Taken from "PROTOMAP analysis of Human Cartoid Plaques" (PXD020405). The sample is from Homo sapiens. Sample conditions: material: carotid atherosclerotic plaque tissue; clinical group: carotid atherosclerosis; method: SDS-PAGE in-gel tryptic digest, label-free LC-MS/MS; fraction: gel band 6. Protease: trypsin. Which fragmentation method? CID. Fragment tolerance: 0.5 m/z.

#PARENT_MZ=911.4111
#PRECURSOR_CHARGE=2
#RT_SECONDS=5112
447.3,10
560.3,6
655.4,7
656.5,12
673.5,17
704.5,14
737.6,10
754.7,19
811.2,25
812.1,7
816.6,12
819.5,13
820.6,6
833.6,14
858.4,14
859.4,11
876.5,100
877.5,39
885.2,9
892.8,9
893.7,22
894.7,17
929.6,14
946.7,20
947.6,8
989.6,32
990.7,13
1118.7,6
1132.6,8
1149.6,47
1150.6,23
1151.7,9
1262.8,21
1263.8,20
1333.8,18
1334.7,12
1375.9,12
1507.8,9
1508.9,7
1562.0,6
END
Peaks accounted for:
447.3 y4
704.5 y6 +EQ
819.5 y7 +D
876.5 y8 +G
989.6 y9 +I
1149.6 y10 +C(cam)
1262.8 y11 +L
1333.8 y12 +A
1507.8 y13 +C(pam)
754.7 y13²⁺
811.2 y14²⁺ +L
560.3 b5
673.5 b6 +L
833.6 b7 +C(cam)
946.7 b8 +I
1118.7 b10 +GD
1375.9 b12 +EQ
1562.0 b14 +GE
1132.6 y10-NH3
655.4 b6-H2O
656.5 b6-NH3
816.6 b7-NH3
929.6 b8-NH3
820.6 y7 iso1
877.5 y8 iso1
947.6 b8 iso1
990.7 y9 iso1
1150.6 y10 iso1
1263.8 y11 iso1
1334.7 y12 iso1
1508.9 y13 iso1
Best match: SNLC(pam)ALC(cam)IGDEQGENK
Est. probability: 0.90
PTMs: propionamide on C4 and carbamidomethylation on C7; Chemical formula: C72H120N22O29S2; Theoretical neutral mass: 1820.8033 Da; Error: +2.4 ppm; Cleavages seen: 11 of 15; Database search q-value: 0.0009; From protein: Lactotransferrin (LTF, P02788); Position in protein: 520-535; Measured neutral mass: 1820.808 Da